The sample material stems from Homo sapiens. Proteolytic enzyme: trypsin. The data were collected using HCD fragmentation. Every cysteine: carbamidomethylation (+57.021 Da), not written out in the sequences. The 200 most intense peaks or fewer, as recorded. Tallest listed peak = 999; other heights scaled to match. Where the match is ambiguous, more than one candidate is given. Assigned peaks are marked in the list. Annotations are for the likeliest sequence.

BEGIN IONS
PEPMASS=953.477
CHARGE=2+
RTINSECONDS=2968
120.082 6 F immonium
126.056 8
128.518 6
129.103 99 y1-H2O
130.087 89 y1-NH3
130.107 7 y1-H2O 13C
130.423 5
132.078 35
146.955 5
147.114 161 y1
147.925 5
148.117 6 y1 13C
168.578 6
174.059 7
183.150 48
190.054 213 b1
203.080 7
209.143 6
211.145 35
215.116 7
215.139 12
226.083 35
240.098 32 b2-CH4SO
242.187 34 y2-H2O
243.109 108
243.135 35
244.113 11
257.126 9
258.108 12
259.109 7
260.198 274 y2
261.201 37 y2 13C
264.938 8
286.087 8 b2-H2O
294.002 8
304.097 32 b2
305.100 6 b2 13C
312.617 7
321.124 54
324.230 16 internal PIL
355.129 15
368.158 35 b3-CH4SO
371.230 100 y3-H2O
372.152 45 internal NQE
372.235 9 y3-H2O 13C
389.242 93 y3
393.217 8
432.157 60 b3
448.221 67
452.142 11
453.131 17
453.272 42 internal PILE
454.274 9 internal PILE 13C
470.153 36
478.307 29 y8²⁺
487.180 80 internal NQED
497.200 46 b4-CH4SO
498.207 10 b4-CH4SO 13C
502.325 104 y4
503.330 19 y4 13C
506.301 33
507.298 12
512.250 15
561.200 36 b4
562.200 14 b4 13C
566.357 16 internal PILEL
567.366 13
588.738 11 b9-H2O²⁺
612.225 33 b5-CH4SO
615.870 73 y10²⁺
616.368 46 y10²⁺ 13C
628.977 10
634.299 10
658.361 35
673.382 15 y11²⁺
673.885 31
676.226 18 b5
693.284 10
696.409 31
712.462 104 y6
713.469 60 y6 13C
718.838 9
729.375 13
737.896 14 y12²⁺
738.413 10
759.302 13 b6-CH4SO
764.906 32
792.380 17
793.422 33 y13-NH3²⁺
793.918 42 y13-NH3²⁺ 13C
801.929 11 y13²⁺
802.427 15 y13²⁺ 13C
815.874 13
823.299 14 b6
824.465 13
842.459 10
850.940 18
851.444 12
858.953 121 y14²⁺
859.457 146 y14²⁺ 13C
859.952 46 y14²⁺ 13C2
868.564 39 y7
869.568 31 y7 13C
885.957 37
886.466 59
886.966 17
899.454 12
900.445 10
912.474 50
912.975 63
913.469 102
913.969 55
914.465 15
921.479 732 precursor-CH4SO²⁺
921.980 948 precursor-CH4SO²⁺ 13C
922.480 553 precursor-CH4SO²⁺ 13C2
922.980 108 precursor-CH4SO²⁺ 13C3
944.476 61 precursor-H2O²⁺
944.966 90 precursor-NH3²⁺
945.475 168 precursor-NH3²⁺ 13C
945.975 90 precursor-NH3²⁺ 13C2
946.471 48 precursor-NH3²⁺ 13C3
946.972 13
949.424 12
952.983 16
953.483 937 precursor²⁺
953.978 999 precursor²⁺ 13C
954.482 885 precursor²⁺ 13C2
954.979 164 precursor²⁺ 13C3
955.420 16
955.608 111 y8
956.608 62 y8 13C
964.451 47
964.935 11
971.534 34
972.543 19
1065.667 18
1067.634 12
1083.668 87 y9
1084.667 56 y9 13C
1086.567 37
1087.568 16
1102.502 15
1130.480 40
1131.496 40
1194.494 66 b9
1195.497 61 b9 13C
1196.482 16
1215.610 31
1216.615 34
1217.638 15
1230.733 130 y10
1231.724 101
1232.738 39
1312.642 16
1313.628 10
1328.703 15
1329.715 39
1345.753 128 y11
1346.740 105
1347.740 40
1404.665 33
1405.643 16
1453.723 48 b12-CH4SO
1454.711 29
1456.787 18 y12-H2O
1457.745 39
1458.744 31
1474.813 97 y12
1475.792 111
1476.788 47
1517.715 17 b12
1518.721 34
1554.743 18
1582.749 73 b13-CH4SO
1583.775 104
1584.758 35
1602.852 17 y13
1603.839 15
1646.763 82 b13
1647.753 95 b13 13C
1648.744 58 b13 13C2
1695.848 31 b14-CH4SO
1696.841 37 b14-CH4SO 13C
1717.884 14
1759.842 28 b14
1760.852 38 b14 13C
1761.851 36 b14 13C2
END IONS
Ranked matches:
- (ac)-M(ox)NQEDFQSRPILELK (prob. 99%)
Intensity explained: 78% | Backbone bonds with an ion: 13 of 14 | Protein: Engulfment and cell motility protein 1 (ELMO1, Q92556) | Position in protein: 523-537 | Taxon: Homo sapiens | Precursor neutral mass: 1904.939 Da